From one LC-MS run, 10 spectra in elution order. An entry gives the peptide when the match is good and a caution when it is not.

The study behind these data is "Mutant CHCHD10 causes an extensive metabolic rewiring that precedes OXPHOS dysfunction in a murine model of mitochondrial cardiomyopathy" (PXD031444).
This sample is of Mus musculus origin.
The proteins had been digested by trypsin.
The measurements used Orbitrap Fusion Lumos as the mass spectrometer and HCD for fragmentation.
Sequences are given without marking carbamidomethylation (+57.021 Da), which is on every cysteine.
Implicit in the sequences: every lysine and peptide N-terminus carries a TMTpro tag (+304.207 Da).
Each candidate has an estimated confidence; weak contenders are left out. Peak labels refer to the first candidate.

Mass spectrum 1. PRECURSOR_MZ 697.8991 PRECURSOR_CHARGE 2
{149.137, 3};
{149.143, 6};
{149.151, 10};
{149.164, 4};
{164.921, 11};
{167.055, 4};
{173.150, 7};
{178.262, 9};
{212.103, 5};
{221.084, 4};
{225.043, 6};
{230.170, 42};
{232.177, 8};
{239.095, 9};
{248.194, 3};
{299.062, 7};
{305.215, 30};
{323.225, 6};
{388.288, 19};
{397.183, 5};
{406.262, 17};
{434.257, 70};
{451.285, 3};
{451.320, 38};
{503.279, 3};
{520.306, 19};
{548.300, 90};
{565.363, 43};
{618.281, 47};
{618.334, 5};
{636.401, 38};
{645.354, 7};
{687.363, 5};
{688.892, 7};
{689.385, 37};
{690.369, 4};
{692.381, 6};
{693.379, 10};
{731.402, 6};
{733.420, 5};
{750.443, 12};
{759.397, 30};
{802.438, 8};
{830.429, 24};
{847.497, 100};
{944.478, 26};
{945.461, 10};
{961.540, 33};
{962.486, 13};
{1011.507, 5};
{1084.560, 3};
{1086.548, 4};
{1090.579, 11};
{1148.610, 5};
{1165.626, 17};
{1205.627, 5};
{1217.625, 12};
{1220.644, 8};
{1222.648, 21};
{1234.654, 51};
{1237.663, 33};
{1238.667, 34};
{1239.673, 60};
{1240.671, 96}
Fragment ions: y1 = 451.32, y2 = 565.36, y3 = 636.40, y4 = 750.44, y5 = 847.50, y6 = 961.54, b1 = 434.26, b2 = 548.30, b3 = 645.35, b4 = 759.40, b5 = 830.43, b6 = 944.48, y4-NH3 = 733.42, a1 = 406.26, a2 = 520.31, a4 = 731.40, a5 = 802.44, precursor-H2O 2+ = 688.89, precursor-NH3 2+ = 689.39, internal NP = 212.10, internal NPNA = 397.18, cleaved tag = 305.22
Call: ENPNANK, probability 0.99
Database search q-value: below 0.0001

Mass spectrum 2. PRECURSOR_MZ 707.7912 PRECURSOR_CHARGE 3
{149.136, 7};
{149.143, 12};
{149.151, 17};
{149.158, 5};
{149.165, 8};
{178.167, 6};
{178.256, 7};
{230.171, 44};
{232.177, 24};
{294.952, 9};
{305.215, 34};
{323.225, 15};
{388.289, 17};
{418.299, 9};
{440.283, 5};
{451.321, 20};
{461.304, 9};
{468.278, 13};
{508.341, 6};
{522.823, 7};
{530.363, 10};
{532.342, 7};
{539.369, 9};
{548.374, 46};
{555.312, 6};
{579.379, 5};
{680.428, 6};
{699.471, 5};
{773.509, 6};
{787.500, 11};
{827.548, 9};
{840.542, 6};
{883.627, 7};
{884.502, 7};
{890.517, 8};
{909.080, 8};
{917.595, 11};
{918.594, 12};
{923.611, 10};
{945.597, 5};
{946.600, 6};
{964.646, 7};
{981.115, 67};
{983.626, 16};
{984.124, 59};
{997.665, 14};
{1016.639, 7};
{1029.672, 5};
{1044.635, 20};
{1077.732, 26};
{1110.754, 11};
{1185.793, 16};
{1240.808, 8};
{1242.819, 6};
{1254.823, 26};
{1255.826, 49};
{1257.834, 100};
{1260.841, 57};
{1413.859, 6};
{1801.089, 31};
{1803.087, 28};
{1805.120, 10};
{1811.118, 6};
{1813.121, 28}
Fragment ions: y1 = 451.32, y2 = 548.37, y4 = 1077.73, y4 2+ = 539.37, y7 2+ = 827.55, b1 = 468.28, b2 = 555.31, b4 = 1044.64, b4 2+ = 522.82, b6 2+ = 787.50, y2-H2O = 530.36, a1 = 440.28, a4 = 1016.64, cleaved tag = 305.22
Call: YSGKPKPK, probability 0.99
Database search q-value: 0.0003

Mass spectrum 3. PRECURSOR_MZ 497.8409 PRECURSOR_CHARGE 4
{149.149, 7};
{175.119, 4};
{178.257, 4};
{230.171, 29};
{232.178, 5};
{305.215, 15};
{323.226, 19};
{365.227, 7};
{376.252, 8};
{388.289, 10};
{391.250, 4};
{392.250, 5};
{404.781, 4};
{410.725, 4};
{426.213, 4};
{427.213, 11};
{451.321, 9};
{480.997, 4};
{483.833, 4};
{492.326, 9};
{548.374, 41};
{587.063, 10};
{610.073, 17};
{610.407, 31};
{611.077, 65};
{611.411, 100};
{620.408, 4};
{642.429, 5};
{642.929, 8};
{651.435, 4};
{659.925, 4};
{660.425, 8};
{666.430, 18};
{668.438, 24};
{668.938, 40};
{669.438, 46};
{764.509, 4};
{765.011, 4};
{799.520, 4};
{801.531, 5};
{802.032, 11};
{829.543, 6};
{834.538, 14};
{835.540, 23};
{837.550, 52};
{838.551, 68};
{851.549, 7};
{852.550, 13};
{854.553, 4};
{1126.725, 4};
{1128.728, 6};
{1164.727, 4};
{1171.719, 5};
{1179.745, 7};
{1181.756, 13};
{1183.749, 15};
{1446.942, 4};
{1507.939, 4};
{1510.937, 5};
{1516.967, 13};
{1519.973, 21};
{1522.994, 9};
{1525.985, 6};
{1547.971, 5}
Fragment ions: y1 = 451.32, y2 = 548.37, b1 = 376.25, b2 2+ = 404.78, b5 3+ = 481.00, cleaved tag = 305.22
Call: AKTVKPK, probability 0.35; AKVTKPK, probability 0.25

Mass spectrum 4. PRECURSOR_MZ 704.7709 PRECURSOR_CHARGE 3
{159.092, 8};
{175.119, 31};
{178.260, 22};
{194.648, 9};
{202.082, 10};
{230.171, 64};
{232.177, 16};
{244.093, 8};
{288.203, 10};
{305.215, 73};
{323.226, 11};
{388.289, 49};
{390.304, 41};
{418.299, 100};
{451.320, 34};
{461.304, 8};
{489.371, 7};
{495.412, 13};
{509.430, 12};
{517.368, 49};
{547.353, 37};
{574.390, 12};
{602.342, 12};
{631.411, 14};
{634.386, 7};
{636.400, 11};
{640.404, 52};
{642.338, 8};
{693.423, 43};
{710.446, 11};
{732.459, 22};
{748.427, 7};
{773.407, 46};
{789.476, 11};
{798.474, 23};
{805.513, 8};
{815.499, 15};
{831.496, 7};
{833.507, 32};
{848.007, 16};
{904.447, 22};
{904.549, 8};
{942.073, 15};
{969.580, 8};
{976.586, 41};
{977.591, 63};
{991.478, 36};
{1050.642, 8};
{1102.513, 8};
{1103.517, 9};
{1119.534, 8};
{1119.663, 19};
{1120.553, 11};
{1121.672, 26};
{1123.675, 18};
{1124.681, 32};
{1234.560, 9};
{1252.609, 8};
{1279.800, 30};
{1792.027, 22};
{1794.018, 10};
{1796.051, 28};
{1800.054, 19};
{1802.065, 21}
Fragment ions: y1 = 451.32, y3 = 636.40, y4 = 693.42, y7 = 1279.80, y7 2+ = 640.40, y11 2+ = 798.47, y12 2+ = 848.01, b1 = 418.30, b2 = 517.37, b3 = 574.39, b4 = 631.41, b5 = 732.46, b6 = 833.51, b9 2+ = 710.45, b12 2+ = 831.50, b6-H2O = 815.50, a1 = 390.30, a2 = 489.37, a6 = 805.51, internal GKG = 547.35, cleaved tag = 305.22
Call: LVGGTTPGKGGQK, probability 0.99
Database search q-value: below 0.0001

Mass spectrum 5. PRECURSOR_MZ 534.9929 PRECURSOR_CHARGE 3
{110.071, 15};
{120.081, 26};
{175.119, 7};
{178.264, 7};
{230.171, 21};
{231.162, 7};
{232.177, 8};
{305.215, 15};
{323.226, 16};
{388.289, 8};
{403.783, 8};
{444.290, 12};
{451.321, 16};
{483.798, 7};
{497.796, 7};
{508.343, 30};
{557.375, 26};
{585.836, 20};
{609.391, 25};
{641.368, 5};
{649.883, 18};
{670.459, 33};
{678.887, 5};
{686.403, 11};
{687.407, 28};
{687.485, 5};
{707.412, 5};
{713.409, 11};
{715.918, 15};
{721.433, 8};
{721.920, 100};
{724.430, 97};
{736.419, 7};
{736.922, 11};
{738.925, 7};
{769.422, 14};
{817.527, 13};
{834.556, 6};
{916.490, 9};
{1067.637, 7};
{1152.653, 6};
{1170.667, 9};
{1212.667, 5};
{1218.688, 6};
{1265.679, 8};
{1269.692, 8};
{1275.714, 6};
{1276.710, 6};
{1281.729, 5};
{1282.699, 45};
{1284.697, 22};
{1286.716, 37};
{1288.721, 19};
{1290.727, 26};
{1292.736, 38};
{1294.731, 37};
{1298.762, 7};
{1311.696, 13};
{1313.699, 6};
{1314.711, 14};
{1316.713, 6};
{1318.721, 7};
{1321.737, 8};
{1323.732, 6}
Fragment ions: y1 = 451.32, y2 = 508.34, y3 = 609.39, y4 = 769.42, y5 = 916.49, b1 2+ = 231.16, b3 = 687.49, b4 = 834.56, b5 2+ = 497.80, b7 = 1152.65, b2-NH3 = 557.38, b3-NH3 = 670.46, b4-NH3 = 817.53, imm. F = 120.08, cleaved tag = 305.22
Call: RLLFCTGK, probability 0.50; RLIFCTGK, probability 0.50

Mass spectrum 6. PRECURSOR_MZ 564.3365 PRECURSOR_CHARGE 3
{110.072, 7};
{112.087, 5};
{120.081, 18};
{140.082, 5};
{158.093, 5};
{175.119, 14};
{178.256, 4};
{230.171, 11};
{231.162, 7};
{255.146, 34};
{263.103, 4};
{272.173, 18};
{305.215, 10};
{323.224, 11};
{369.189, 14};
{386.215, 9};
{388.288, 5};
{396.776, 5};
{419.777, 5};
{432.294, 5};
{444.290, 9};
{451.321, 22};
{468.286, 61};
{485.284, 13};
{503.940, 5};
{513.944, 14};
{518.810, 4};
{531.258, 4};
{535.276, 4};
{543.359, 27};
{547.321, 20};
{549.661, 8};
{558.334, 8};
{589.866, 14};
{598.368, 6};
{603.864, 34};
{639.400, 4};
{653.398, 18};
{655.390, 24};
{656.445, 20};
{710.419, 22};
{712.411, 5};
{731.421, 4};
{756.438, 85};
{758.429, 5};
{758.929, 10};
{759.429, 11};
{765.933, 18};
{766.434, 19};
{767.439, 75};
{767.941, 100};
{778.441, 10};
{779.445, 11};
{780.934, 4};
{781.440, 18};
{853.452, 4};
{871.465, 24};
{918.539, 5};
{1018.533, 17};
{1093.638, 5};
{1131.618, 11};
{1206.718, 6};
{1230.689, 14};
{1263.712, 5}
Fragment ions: y1 = 175.12, y2 = 272.17, y3 = 386.22, y4 = 485.28, y5 = 598.37, y6 = 655.39, y7 = 756.44, y8 = 871.47, y9 = 1018.53, y10 = 1131.62, y11 = 1230.69, b1 2+ = 231.16, b5 2+ = 468.29, b6 2+ = 518.81, b7 = 1093.64, b7 2+ = 547.32, b8 = 1206.72, b8 2+ = 603.86, b9 2+ = 653.40, b10 2+ = 710.42, y1-NH3 = 158.09, y2-NH3 = 255.15, y3-NH3 = 369.19, y8-H2O = 853.45, b2-NH3 = 543.36, b3-NH3 = 656.45, b5-NH3 = 918.54, precursor-H2O 3+ = 558.33, internal FD = 263.10, imm. R-NH3 = 112.09, imm. F = 120.08, cleaved tag = 305.22
Call: RVLFDTGLVNPR, probability 0.99
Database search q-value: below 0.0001

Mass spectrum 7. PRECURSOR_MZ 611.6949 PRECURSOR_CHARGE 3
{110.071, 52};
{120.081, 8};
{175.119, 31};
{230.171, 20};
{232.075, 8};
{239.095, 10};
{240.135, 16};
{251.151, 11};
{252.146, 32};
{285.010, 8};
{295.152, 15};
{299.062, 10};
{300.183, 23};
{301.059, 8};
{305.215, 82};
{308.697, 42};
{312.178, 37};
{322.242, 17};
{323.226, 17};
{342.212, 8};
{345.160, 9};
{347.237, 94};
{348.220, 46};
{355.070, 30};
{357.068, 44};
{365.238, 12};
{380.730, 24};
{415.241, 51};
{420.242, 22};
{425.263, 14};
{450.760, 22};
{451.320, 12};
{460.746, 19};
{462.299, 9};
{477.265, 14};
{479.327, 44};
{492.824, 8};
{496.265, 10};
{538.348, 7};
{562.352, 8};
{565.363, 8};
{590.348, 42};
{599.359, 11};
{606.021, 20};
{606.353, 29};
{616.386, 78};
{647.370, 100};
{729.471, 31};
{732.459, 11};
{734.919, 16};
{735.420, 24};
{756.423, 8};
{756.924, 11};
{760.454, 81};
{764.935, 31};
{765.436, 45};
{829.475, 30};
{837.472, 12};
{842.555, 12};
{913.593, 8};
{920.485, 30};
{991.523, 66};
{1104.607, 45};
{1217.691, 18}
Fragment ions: y1 = 175.12, y4 2+ = 252.15, y5 = 616.39, y5 2+ = 308.70, y6 = 729.47, y6 2+ = 365.24, y7 = 842.56, b6 = 991.52, b7 = 1104.61, b8 = 1217.69, y5-NH3 = 599.36, y5-NH3 2+ = 300.18, precursor-NH3 3+ = 606.02, cleaved tag = 305.22, precursor-NH3 3+ iso1 = 606.35
Call: LGVQECILLVTQR, probability 0.85
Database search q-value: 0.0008

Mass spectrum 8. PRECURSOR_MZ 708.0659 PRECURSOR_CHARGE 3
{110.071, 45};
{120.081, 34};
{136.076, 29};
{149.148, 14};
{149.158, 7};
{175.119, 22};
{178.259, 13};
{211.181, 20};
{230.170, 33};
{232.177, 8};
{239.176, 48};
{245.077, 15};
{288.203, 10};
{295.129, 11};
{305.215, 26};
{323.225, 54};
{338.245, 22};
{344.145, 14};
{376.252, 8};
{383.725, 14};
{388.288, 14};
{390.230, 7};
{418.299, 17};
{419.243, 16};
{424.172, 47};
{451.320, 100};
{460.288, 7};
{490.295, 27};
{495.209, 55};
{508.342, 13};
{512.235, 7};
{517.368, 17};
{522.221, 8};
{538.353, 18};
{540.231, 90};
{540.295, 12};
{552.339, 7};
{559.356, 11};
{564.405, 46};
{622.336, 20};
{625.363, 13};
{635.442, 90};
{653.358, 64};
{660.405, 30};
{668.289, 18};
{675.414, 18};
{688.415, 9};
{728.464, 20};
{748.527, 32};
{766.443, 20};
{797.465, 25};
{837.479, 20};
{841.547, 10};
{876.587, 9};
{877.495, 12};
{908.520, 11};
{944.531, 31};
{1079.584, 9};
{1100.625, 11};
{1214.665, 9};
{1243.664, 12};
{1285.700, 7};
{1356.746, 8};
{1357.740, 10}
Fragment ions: y1 = 175.12, y2 = 288.20, y4 = 460.29, y5 = 559.36, y6 = 660.41, y7 = 797.47, y8 = 944.53, y10 = 1100.63, y11 = 1214.67, y12 = 1285.70, y13 = 1356.75, b1 = 376.25, b2 = 490.30, b3 = 653.36, b4 = 766.44, b5 = 837.48, b6 = 908.52, b8 = 1079.58, y7-H2O 2+ = 390.23, a3 = 625.36, imm. H = 110.07, imm. F = 120.08, imm. Y = 136.08, cleaved tag = 305.22, y13 iso1 = 1357.74
Call: ANYIAANGVFHTVTALR, probability 0.99
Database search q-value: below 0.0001

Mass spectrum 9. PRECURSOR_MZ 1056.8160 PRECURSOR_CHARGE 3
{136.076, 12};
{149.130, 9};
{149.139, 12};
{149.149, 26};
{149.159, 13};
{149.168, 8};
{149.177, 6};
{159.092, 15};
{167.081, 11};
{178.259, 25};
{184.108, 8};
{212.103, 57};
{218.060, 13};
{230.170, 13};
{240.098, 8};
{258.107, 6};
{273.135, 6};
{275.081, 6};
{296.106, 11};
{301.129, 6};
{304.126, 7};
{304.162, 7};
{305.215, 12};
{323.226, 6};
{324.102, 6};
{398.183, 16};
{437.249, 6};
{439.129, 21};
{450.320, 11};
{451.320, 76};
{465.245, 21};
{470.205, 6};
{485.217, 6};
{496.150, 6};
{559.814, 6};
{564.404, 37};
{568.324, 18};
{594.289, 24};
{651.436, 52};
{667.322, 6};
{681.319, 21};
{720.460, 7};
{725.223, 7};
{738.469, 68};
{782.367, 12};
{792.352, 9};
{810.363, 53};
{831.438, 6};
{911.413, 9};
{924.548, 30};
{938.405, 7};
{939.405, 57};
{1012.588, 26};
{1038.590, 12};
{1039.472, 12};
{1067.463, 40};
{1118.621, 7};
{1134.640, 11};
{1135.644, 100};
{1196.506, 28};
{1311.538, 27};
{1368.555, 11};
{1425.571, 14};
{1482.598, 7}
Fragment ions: y1 = 451.32, y2 = 564.40, y3 = 651.44, y4 = 738.47, y5 = 924.55, y6 = 1038.59, y7 = 1135.64, y7 2+ = 568.32, b1 = 465.25, b2 = 594.29, b3 = 681.32, b4 = 810.36, b5 = 939.41, b6 = 1067.46, b7 = 1196.51, b8 = 1311.54, b9 = 1368.56, b10 = 1425.57, b11 = 1482.60, y4-H2O = 720.46, y7-NH3 = 1118.62, y7-NH3 2+ = 559.81, b4-H2O = 792.35, a1 = 437.25, a4 = 782.37, a5 = 911.41, a6 = 1039.47, internal PN-CO = 184.11, internal PN = 212.10, internal GC = 218.06, internal EQ-H2O = 240.10, internal EQ = 258.11, internal NW-CO = 273.14, internal GGC = 275.08, internal CY-CO = 296.11, internal NW = 301.13, internal CY = 324.10, internal PNW = 398.18, internal CYD = 439.13, internal PNWS = 485.22, internal GCYD = 496.15, imm. Y = 136.08, imm. W = 159.09, cleaved tag = 305.22
Call: CESEEQEDGGGCYDIPNWSSLK, probability 0.99
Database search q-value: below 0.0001

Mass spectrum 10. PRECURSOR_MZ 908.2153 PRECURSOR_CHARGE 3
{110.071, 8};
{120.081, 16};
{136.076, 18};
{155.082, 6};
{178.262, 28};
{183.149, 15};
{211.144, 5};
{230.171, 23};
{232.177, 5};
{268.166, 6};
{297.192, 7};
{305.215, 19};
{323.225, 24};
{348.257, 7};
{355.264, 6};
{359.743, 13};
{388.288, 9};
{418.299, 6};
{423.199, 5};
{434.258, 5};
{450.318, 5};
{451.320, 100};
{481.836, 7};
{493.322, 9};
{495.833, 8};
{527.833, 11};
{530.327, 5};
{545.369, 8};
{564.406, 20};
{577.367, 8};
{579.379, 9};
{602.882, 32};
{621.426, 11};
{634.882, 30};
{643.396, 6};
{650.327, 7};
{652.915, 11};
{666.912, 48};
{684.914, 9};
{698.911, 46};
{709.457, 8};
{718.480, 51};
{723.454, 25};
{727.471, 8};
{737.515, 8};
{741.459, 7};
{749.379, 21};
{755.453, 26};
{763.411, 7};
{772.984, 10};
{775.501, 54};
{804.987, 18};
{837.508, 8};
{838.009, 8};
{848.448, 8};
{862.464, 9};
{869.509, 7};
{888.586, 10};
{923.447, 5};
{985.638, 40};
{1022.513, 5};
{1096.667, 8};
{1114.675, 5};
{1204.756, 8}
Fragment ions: y1 = 451.32, y2 = 564.41, y3 = 621.43, y4 = 718.48, y4 2+ = 359.74, y5 = 775.50, y6 = 888.59, y7 = 985.64, y7 2+ = 493.32, y8 = 1114.68, b1 = 737.52, b4 2+ = 527.83, b5 2+ = 577.37, b6 2+ = 634.88, b7 2+ = 698.91, b8 2+ = 755.45, b9 2+ = 804.99, b10 2+ = 869.51, y8-H2O = 1096.67, b6-CH4SO = 1204.76, internal GP = 155.08, internal PL-CO = 183.15, internal PL = 211.14, internal PLG = 268.17, cleaved tag = 305.22
Call: KM(ox)GLVDQLVEPLGPGIK, probability 0.99
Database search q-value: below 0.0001